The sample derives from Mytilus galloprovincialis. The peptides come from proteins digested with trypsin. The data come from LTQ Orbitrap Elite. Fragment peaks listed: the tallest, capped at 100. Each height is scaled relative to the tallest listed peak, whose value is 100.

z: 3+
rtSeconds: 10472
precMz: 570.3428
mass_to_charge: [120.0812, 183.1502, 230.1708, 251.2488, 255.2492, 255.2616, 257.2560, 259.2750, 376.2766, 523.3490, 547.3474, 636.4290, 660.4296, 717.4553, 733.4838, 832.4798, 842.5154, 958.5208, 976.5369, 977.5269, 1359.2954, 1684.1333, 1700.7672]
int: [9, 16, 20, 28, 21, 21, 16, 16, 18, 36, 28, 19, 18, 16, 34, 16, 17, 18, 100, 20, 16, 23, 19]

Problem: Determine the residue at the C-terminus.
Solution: K (lysine).

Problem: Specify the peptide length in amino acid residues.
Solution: 12 residues.

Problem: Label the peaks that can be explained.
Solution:
y1+ +K[TMT6plex] 376.2766
y2+ +F 523.3490
y3+ +L 636.4290
y4+ +P 733.4838
b3+ +[TMT6plex]-FGL 547.3474
b4+ +L 660.4296
b5+ +G 717.4553
b6+ +D 832.4798
b8+ +GS 976.5369
b8-H2O+ 958.5208
immonium F 120.0812
tag ion 230.1708

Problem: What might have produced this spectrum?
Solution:
* [TMT6plex]-FGLLGDGSPLFK[TMT6plex] [firm, 99%]

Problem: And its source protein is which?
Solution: cellulase (MGAL_10B058072, A0A8B6CAT4), residues 544 to 555.